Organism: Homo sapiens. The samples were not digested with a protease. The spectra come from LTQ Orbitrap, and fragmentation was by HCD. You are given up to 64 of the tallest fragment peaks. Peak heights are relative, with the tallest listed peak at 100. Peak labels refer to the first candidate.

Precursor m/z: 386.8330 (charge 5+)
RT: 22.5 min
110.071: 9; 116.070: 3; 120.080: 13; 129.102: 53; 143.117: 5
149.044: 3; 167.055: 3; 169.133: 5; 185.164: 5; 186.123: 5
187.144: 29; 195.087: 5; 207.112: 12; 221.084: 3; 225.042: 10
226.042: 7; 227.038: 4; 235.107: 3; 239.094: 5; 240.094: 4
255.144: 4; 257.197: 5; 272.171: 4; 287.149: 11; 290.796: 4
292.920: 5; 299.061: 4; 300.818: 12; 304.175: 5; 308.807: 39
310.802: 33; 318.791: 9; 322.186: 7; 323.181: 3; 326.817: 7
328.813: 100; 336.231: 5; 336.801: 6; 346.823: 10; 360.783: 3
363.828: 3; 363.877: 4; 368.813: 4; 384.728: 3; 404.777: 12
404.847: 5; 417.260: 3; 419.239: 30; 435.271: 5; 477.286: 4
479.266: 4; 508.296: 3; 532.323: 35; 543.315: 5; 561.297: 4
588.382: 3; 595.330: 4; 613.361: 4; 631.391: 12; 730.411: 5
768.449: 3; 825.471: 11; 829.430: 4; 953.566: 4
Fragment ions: {"110.071": "immonium H", "116.070": "y(1)", "120.080": "immonium F", "187.144": "a(2)", "255.144": "y(2)-NH3", "272.171": "y(2)", "323.181": "KGH internal", "384.728": "y(6)^2+", "417.260": "LFR internal", "419.239": "y(3)", "477.286": "y(8)^2+", "532.323": "y(4)", "613.361": "y(11)^2+", "631.391": "y(5)", "730.411": "y(13)^2+", "768.449": "y(6)", "825.471": "y(7)", "953.566": "y(8)"}
Top candidate: TIKKSFSGKKGHVLFRP
Chance of being right: 99%
Other candidates: nothing close
PTMs: none
Formula: C90H148N26O21
Theoretical neutral mass: 1929.1312 Da
Precursor error: -1.4 ppm
Cleavages seen: 10 of 16
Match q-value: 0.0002
Precursor neutral mass: 1929.129 Da